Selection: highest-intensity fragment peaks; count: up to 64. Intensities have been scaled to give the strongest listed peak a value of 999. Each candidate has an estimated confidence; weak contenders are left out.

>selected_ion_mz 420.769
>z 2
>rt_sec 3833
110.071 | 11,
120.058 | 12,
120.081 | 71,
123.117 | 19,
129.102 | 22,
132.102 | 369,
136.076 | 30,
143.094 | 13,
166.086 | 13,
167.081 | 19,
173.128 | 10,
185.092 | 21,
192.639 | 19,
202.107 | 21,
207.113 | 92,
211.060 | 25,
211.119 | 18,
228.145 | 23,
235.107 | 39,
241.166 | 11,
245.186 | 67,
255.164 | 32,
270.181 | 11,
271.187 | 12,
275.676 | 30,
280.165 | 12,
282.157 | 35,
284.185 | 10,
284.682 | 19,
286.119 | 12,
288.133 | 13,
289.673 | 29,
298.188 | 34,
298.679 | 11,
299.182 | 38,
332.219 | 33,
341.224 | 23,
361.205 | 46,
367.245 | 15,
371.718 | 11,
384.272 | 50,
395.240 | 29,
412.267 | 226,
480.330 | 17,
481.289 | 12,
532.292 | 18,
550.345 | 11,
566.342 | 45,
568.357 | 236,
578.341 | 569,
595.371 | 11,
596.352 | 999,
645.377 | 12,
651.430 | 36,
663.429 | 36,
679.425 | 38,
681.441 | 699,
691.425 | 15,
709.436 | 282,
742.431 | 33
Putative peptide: ARALPSIL (0.99)
Modified residues: none
Matched intensity: 81%
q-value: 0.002
Protein: Lipopolysaccharide-binding protein (LBP, P18428)
Organism: Homo sapiens
Observed mass: 839.523 Da
Residues whose order the peaks leave open: A1-R2
What each peak is:
132.102: y1
245.186: y2
332.219: y3
228.145: b2
299.182: b3
412.267: b4
255.164: b5++
596.352: b6
298.679: b6++
709.436: b7
211.119: b2-NH3
282.157: b3-NH3
395.240: b4-NH3
578.341: b6-H2O
289.673: b6-H2O++
691.425: b7-H2O
271.187: a3
384.272: a4
568.357: a6
681.441: a7
167.081: int PS-H2O
185.092: int PS

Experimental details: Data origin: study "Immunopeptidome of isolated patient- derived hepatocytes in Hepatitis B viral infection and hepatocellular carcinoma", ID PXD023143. Species sampled: Homo sapiens. The sample: extract: HLA-I bound peptides (immunoprecipitation). No protease was added before measurement. The instrument was Orbitrap Fusion Lumos, and the fragmentation method was HCD.